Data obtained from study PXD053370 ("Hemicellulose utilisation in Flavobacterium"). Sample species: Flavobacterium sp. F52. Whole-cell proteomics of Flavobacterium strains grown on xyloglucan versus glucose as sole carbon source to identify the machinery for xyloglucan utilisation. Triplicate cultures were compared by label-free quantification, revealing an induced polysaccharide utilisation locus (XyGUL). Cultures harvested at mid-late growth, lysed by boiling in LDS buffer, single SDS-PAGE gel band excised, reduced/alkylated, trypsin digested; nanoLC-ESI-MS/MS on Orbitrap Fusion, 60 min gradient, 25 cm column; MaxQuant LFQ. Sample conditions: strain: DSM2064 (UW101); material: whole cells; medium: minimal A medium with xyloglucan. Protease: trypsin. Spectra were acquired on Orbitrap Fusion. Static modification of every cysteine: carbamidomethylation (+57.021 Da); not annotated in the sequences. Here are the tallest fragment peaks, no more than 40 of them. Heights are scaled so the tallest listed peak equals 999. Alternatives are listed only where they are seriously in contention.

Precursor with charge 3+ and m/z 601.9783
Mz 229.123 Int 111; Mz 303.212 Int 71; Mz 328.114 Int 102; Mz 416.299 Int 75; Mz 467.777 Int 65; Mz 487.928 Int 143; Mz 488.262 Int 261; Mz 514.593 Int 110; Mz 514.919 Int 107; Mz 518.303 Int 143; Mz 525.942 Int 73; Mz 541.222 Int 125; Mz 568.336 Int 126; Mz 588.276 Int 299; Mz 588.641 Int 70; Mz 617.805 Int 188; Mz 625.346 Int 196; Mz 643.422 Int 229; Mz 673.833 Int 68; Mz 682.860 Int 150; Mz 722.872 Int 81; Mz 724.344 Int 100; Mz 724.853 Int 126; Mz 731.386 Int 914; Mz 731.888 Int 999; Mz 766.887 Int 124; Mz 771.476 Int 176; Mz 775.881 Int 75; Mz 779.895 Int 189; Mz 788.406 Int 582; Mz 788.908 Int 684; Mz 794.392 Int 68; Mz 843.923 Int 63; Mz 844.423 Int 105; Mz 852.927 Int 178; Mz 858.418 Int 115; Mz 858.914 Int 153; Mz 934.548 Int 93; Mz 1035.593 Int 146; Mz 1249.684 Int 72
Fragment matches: {"303.21": "y2+ +KR", "416.30": "y3+ +I", "643.42": "y5+ +NI", "771.48": "y6+ +Q", "934.55": "y7+ +Y", "467.78": "y7++", "1035.59": "y8+ +T", "518.30": "y8++", "1249.68": "y10+ +DV", "625.35": "y10++", "682.86": "y11++ +D", "731.39": "y12++ +P", "487.93": "y12+++", "788.41": "y13++ +N", "525.94": "y13+++", "852.93": "y14++ +E", "722.87": "y12-NH3++", "779.90": "y13-NH3++", "843.92": "y14-H2O++", "844.42": "y14-NH3++", "328.11": "int. PDD", "731.89": "y12++ isotope", "788.91": "y13++ isotope"}
Suggested sequence: VENPDDVTYQNIIKR (confidence 0.99)
Calculated mass: 1802.9163 Da | Precursor mass error: -1.8 ppm | Backbone bonds with an ion: 11 of 14 | Measured neutral mass: 1802.913 Da